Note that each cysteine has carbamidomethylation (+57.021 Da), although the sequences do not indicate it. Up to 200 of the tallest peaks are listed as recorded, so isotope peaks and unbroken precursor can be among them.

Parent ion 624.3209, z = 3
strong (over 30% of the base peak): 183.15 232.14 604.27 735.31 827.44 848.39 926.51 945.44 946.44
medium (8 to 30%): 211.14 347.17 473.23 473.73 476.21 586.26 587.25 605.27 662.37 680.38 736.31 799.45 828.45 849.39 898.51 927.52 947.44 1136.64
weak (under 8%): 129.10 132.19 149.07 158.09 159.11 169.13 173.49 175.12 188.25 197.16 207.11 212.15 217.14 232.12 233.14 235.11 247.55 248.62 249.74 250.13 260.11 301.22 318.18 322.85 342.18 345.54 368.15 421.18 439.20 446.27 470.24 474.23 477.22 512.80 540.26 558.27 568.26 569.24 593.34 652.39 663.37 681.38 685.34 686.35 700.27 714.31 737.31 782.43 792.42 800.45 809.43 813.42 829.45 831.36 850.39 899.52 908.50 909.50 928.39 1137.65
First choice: KLFGFSFVPLMQEDGR, high, 99%
PTMs: none | Elemental formula: C87H131N21O23S | Monoisotopic mass: 1869.9447 Da | Error: -2.1 ppm | Share of listed intensity explained: 93% | From protein: Dedicator of cytokinesis protein 4 (DOCK4, Q8N1I0) | Species: Homo sapiens | Neutral mass: 1869.941 Da | Order not shown by the fragments: K1-G4
Ions assigned: 175.12 = y1, 232.14 = y2, 347.17 = y3, 476.21 = y4, 604.27 = y5, 735.31 = y6, 368.15 = y6++, 848.39 = y7, 945.44 = y8, 473.23 = y8++, 446.27 = b4, 593.34 = b5, 680.38 = b6, 827.44 = b7, 926.51 = b8, 1136.64 = b10, 158.09 = y1-NH3, 586.26 = y5-H2O, 587.25 = y5-NH3, 831.36 = y7-NH3, 662.37 = b6-H2O, 809.43 = b7-H2O, 908.50 = b8-H2O, 799.45 = a7, 898.51 = a8, 183.15 = internal PL-CO, 207.11 = internal FS-CO, 211.14 = internal PL, 235.11 = internal FS, 260.11 = internal MQ, 318.18 = internal LFG, 342.18 = internal PLM, 439.20 = internal FGFS, 470.24 = internal PLMQ, 714.31 = internal PLMQED, 212.15 = internal PL M+1, 233.14 = y2 M+1, 473.73 = y8++ M+1, 474.23 = y8++ M+2, 605.27 = y5 M+1, 663.37 = b6-H2O M+1, 681.38 = b6 M+1, 736.31 = y6 M+1, 737.31 = y6 M+2, 800.45 = a7 M+1, 828.45 = b7 M+1, 829.45 = b7 M+2, 849.39 = y7 M+1, 850.39 = y7 M+2, 899.52 = a8 M+1, 909.50 = b8-H2O M+1, 927.52 = b8 M+1, 946.44 = y8 M+1, 947.44 = y8 M+2, 1137.65 = b10 M+1

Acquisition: Sample: Homo sapiens. Recorded for this sample: material: cells; extract: EGFR immunoprecipitate; method: AP-MS, Q Exactive. Protease used: trypsin. Fragmentation by HCD.